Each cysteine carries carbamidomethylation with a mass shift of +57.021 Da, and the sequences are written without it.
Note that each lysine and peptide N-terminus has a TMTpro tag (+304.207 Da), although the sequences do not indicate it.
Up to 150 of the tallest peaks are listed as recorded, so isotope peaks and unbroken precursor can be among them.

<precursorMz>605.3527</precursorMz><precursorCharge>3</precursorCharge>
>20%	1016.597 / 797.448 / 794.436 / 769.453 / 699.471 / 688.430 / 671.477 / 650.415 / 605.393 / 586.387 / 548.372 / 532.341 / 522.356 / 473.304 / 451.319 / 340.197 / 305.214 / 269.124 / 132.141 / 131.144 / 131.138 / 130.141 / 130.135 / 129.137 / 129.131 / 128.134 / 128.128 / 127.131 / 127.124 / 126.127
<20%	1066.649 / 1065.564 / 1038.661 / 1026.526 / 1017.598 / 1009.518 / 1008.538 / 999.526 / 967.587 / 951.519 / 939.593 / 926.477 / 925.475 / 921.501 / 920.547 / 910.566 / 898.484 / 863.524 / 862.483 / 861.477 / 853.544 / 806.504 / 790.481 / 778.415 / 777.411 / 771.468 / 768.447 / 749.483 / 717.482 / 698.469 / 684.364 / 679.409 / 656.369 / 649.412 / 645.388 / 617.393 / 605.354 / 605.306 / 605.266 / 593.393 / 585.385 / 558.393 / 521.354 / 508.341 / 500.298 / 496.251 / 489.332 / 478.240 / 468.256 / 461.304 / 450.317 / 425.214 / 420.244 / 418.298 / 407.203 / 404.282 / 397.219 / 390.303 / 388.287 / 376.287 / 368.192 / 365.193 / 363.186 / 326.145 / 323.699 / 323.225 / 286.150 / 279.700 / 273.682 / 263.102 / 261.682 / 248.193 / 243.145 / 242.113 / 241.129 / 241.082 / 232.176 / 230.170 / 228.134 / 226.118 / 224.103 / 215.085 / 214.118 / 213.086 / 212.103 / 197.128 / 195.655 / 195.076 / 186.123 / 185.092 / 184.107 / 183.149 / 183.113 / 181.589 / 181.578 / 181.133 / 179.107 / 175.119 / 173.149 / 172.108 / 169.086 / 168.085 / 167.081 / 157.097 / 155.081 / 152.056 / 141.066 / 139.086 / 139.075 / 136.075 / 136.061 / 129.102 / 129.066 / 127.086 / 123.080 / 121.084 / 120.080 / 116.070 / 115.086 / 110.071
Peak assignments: y1 +K = 451.32, y2 +A = 522.36, y2++ = 261.68, y3 +A = 593.39, y4 +G = 650.42, y5 +V = 749.48, y6 +G = 806.50, y7 +G = 863.52, y8 +G = 920.55, b1 +V = 404.28, b3 +S(+79.97)L = 684.36, b4 +L = 797.45, b6 +PG = 951.52, b7 +G = 1008.54, b8 +G = 1065.56, b2-H3PO4 = 473.30, b3-H3PO4 = 586.39, b4-H3PO4 = 699.47, b6-H3PO4 = 853.54, b7-H3PO4 = 910.57, b8-H3PO4 = 967.59, b9-H3PO4 = 1066.65, a1 = 376.29, a3 = 656.37, a4 = 769.45, precursor+++ = 605.35, int PG-CO = 127.09, int GA = 129.07, int GV-CO = 129.10, int PG = 155.08, int GV = 157.10, int PGG = 212.10, int GGV = 214.12, int VGA = 228.13, int PGGG = 269.12, int PGGGV = 368.19, int PGGGVG = 425.21, tag ion = 305.21, tag reporter = 126.13, tag reporter = 127.12, tag reporter = 127.13, tag reporter = 128.13, tag reporter = 128.13, tag reporter = 129.13, tag reporter = 129.14, tag reporter = 130.14, tag reporter = 130.14, tag reporter = 131.14, tag reporter = 131.14, tag reporter = 132.14
Candidates, best first:
#1 VS(+79.97)LLPGGGVGAAK (prob. 0.99)
PTMs: phosphorylation on S2 | Precursor mass error: +0.2 ppm | Intensity explained: 64% | Backbone bonds with an ion: 11 of 12 | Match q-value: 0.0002 | Protein: Rho guanine nucleotide exchange factor 11 (Arhgef11, Q68FM7) | Measured neutral mass: 1813.036 Da | Residues whose order the peaks leave open: S2-L3

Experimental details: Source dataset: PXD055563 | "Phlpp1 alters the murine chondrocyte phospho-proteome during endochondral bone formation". In terms of species, the sample is from Mus musculus. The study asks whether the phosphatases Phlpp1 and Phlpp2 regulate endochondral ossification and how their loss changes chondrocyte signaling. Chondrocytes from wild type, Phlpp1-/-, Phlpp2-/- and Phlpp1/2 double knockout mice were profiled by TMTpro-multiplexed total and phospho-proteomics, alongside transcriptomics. Experimental condition: material: chondrocytes; extract: phosphopeptide enriched (Fe-NTA); fraction: 08. The peptides come from proteins digested with trypsin. The instrument was Orbitrap Fusion Lumos.